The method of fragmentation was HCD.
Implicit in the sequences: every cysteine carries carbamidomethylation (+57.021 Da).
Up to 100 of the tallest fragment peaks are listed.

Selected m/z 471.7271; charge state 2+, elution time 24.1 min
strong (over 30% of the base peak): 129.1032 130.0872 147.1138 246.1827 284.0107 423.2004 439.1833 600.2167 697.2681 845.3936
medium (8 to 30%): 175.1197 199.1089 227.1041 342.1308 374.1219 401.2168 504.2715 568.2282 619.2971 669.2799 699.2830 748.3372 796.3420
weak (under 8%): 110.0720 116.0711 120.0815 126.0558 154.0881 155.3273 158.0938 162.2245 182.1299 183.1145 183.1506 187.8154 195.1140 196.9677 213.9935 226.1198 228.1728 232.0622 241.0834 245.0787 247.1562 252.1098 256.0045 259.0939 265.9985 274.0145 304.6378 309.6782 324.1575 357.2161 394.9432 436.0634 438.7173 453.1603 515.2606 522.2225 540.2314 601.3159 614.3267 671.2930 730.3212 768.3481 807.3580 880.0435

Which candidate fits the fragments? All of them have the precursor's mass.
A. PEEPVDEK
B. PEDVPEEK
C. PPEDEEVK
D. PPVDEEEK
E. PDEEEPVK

Chosen: C (PPEDEEVK). Ion types: b and y; matched: 5 for A, 7 for B, 13 for C, 6 for D and 9 for E.

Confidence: 0.99
Interpreted peaks: 129.1032 [y(1)-18], 130.0872 [y(1)-17], 147.1138 [y(1)], 195.1140 [b(2)], 199.1089 [int PE-28], 227.1041 [int PE], 228.1728 [y(2)-18], 241.0834 [int EE-18], 245.0787 [int ED], 246.1827 [y(2)], 259.0939 [int EE], 324.1575 [b(3)], 342.1308 [int PED], 357.2161 [y(3)-18], 374.1219 [int EDE], 423.2004 [y(7)^2+], 439.1833 [b(4)], 504.2715 [y(4)], 540.2314 [a(5)], 568.2282 [b(5)], 600.2167 [int PEDEE], 619.2971 [y(5)], 669.2799 [a(6)], 697.2681 [b(6)], 699.2830 [int PEDEEV], 748.3372 [y(6)], 768.3481 [a(7)], 796.3420 [b(7)], 845.3936 [y(7)]